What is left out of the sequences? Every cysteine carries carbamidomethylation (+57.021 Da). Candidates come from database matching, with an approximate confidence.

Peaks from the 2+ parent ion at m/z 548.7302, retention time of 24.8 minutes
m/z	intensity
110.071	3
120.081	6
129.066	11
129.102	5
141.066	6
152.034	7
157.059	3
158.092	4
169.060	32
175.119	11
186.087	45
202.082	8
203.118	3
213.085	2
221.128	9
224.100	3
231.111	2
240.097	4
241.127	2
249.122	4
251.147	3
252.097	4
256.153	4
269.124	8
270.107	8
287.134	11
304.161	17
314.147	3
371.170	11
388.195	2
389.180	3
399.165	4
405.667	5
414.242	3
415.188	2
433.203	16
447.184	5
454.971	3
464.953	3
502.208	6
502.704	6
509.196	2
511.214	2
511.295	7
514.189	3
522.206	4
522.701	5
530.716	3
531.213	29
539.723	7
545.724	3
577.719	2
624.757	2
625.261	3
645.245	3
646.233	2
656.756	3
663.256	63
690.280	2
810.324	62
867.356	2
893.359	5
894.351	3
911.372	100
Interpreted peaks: {"y(1) +R": 175.119, "y(2) +E": 304.161, "y(3) +E": 433.203, "y(5) +DD": 663.256, "y(6) +F": 810.324, "y(6) 2+": 405.667, "y(7) +T": 911.372, "b(2) +GQ": 186.087, "b(3) +T": 287.134, "y(3)-H2O": 415.188, "y(5)-H2O": 645.245, "y(5)-NH3": 646.233, "y(7)-H2O": 893.359, "y(7)-NH3": 894.351, "y(7)-H2O 2+": 447.184, "y(8)-H2O 2+": 511.214, "b(2)-NH3": 169.060, "b(3)-H2O": 269.124, "b(3)-NH3": 270.107, "a(2)": 158.092, "parent-H2O 2+": 539.723, "TF-CO internal": 221.128, "TF-H2O internal": 231.111, "TF internal": 249.122, "Imm-F": 120.081}
Possible identities:
  GQTFDDEER | 99%
Formula: C44H65N13O20 | Theoretical neutral mass: 1095.4469 Da | Mass error: -0.9 ppm | Explained intensity: 71% | Bonds covered: 6 of 8 | From protein: DNA-binding protein REPIN1 (REPIN1, Q9BWE0) | Species: Homo sapiens | Measured neutral mass: 1095.446 Da | Stretches of unproven order: G1-Q2

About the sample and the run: The sample is from Homo sapiens. Fragmentation used: HCD.